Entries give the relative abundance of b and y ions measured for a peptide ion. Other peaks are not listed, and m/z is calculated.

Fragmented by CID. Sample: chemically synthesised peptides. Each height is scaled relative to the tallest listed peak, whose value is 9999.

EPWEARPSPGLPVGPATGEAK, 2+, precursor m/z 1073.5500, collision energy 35
404.2140/308 <y_4>
505.2617/615 <y_5>
640.8459/308 <y_14^2>
673.3515/1077 <y_7>
730.3730/3383 <y_8>
767.4229/308 <y_16^2>
769.3628/923 <b_6>
802.9414/2461 <y_17^2>
829.4414/154 <y_9>
867.4626/1230 <y_18^2>
900.4574/154 <b_18^2>
926.4942/7690 <y_10>
953.4476/769 <b_8>
960.5023/2153 <y_19^2>
964.9787/461 <b_19^2>
1000.4973/1077 <b_20^2>
1009.0287/9999 <y_20^2>
1039.5782/308 <y_11>
1096.5997/154 <y_12>
1107.5217/308 <b_10>
1193.6525/1999 <y_13>
1220.6058/5229 <b_11>
1377.7373/2922 <y_15>
1416.7271/3076 <b_13>
1473.7485/1230 <b_14>
1533.8384/461 <y_16>
1604.8755/769 <y_17>
1641.8384/615 <b_16>
1733.9181/461 <y_18>
1742.8860/461 <b_17>
1799.9075/154 <b_18>
1928.9501/769 <b_19>

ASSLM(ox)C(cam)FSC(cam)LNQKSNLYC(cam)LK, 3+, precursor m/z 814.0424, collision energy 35
359.1925/200 <b_4>
420.2275/400 <y_3>
506.2279/300 <b_5>
513.2761/400 <y_8^2>
577.3054/200 <y_9^2>
583.2908/800 <y_4>
634.3268/1700 <y_10^2>
666.2585/200 <b_6>
690.8688/800 <y_11^2>
696.3749/500 <y_5>
770.8842/1600 <y_12^2>
772.3387/700 <b_13^2>
887.9344/2900 <y_14^2>
897.4499/1000 <y_7>
900.3590/200 <b_8>
929.4182/400 <b_16^2>
967.9497/9398 <y_15^2>
1010.9499/500 <b_17^2>
1025.5448/300 <y_8>
1041.4674/9999 <y_16^2>
1060.3896/100 <b_9>
1098.0094/1500 <y_17^2>
1141.5255/1899 <y_18^2>
1147.5072/500 <b_19^2>
1153.6034/100 <y_9>
1173.4738/200 <b_10>
1267.6464/200 <y_10>
1415.5752/100 <b_12>

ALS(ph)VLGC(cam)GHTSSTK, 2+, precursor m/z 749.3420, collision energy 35
248.1605/200 <y_2>
335.1925/900 <y_3>
352.1268/500 <b_3>
359.1799/100 <y_7^2>
422.2245/1600 <y_4>
439.1953/100 <y_8^2>
451.1952/300 <b_4>
467.7060/700 <y_9^2>
523.2722/4099 <y_5>
524.2480/1200 <y_10^2>
564.2793/900 <b_5>
573.7822/4499 <y_11^2>
582.2494/200 <b_11^2>
621.3008/400 <b_6>
657.2814/3999 <y_12^2>
660.3311/1000 <y_6>
676.2892/500 <b_13^2>
713.8234/500 <y_13^2>
717.3526/4599 <y_7>
877.3832/1999 <y_8>
934.4047/9999 <y_9>
975.4118/3401 <b_9>
1047.4888/5097 <y_10>
1076.4595/1000 <b_10>
1146.5571/2500 <y_11>
1163.4915/200 <b_11>
1313.5555/100 <y_12>
1351.5712/400 <b_13>

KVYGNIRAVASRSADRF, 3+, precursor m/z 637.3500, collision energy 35
322.1874/3928 <y_2>
540.2833/357 <y_10^2>
562.2984/357 <b_5>
595.2834/1786 <y_5>
658.3833/1428 <b_12^2>
731.8973/357 <y_13^2>
751.3846/2143 <y_6>
760.4080/3571 <y_14^2>
794.9313/9999 <b_15^2>
841.9397/1428 <y_15^2>
891.4739/714 <y_16^2>

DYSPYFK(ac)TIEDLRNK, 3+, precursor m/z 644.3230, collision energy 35
279.0975/1100 <b_2>
366.1296/700 <b_3>
522.7373/1300 <b_8^2>
653.3617/200 <y_10^2>
734.8934/200 <y_11^2>
783.4197/6899 <y_12^2>
826.9358/9999 <y_13^2>

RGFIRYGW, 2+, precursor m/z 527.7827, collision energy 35
205.0972/5297 <y_1>
214.1299/300 <b_2>
237.6448/100 <b_4^2>
262.1186/4899 <y_2>
315.6954/9999 <b_5^2>
361.1983/1800 <b_3>
397.2270/2199 <b_6^2>
421.2214/200 <y_6^2>
425.1819/2199 <y_3>
449.7321/200 <y_7^2>
474.2823/5800 <b_4>
581.2831/1300 <y_4>
630.3834/1000 <b_5>
694.3671/2700 <y_5>
793.4468/200 <b_6>
841.4355/3601 <y_6>
850.4683/3000 <b_7>
898.4570/9599 <y_7>

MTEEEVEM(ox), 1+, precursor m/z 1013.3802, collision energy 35
295.0958/100 <y_2>
362.1380/100 <b_3>
394.1642/600 <y_3>
491.1806/600 <b_4>
523.2068/700 <y_4>
620.2232/2400 <b_5>
652.2495/700 <y_5>
719.2916/7402 <b_6>
781.2921/800 <y_6>
848.3342/9999 <b_7>
882.3397/900 <y_7>

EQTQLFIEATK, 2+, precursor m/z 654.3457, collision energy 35
248.1605/600 <y_2>
258.1085/400 <b_2>
319.1976/1400 <y_3>
448.2402/6601 <y_4>
475.2713/100 <y_8^2>
487.2147/100 <b_4>
525.7951/1800 <y_9^2>
561.3243/5497 <y_5>
600.2988/500 <b_5>
708.3926/9999 <y_6>
747.3672/200 <b_6>
821.4767/5000 <y_7>
860.4512/500 <b_7>
949.5353/1400 <y_8>
989.4938/200 <b_8>
1050.5830/2400 <y_9>
1060.5310/200 <b_9>
1161.5786/200 <b_10>

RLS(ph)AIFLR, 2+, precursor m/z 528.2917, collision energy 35
175.1190/1899 <y_1>
270.1924/5297 <b_2>
288.2030/2400 <y_2>
310.2000/200 <y_5^2>
311.1596/200 <b_5^2>
384.6938/400 <b_6^2>
393.6991/800 <y_6^2>
435.2714/6801 <y_3>
437.1908/400 <b_3>
441.2359/400 <b_7^2>
450.2411/800 <y_7^2>
508.2279/600 <b_4>
548.3555/1400 <y_4>
619.3926/9999 <y_5>
621.3120/4099 <b_5>
768.3804/1999 <b_6>
786.3910/3798 <y_6>
881.4645/2900 <b_7>
899.4750/700 <y_7>

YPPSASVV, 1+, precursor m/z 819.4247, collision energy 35
261.1234/100 <b_2>
358.1761/500 <b_3>
445.2082/300 <b_4>
516.2453/1800 <b_5>
559.3086/1600 <y_6>
603.2773/1500 <b_6>
656.3614/2600 <y_7>
702.3457/9999 <b_7>

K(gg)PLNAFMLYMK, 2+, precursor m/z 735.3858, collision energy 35
278.1533/2700 <y_2>
340.1979/4299 <b_2>
393.2189/200 <b_6^2>
441.2166/5200 <y_3>
453.2820/5497 <b_3>
509.2484/300 <y_8^2>
515.2811/900 <b_8^2>
554.3007/3300 <y_4>
565.7905/300 <y_9^2>
567.3250/3100 <b_4>
596.8128/1200 <b_9^2>
614.3168/1600 <y_10^2>
638.3621/3100 <b_5>
662.3331/600 <b_10^2>
685.3412/3999 <y_5>
785.4304/2300 <b_6>
832.4096/4499 <y_6>
903.4467/4799 <y_7>
916.4709/2500 <b_7>
1017.4896/9198 <y_8>
1029.5551/5800 <b_8>
1130.5737/9999 <y_9>
1192.6183/5698 <b_9>
1227.6265/9301 <y_10>
1323.6588/3100 <b_10>